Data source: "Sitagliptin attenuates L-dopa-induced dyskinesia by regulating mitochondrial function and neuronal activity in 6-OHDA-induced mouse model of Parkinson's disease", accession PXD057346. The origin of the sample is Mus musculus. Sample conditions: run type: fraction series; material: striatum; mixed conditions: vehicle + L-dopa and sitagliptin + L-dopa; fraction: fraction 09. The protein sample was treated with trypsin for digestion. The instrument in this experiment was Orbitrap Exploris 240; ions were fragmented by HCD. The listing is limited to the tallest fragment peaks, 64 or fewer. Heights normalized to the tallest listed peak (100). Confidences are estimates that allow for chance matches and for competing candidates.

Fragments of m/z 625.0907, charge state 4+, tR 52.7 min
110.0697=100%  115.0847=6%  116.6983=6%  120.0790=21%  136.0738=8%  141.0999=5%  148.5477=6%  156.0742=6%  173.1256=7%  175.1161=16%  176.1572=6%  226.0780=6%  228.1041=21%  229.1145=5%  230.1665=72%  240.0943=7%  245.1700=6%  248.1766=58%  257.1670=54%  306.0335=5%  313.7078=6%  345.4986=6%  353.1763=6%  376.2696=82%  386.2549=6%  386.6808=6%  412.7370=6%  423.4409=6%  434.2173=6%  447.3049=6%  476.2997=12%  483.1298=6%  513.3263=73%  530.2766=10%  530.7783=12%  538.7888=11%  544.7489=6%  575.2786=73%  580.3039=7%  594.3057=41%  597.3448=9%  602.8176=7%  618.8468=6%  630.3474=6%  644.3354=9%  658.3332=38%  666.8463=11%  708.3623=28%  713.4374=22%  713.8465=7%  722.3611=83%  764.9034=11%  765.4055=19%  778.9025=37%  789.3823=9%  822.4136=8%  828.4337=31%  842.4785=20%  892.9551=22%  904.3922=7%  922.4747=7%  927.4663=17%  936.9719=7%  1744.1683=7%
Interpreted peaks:
376.2696: y1
513.3263: y2
257.1670: y2²⁺
313.7078: y3²⁺
713.4374: y4
842.4785: y5
575.2786: b3
530.2766: b7²⁺
594.3057: b8²⁺
658.3332: b9²⁺
722.3611: b10²⁺
778.9025: b11²⁺
828.4337: b12²⁺
892.9551: b13²⁺
412.7370: y5-H2O²⁺
713.8465: b10-NH3²⁺
927.4663: b14-H2O²⁺
229.1145: internal DI
110.0697: imm H
230.1665: whole tag
530.7783: b7²⁺+i
Shortlist:
1) [+229.1629]-ETDIRSQQQQLVESLHK[+229.1629] (prob. 99%)
Molecular formula: C101[13C]8H183N29[15N]2O35
Matched intensity: 66%
Backbone bonds with an ion: 11 of 16
Protein match: Nuclear pore complex protein Nup54 (Nup54, Q8BTS4)
Residues: 202-218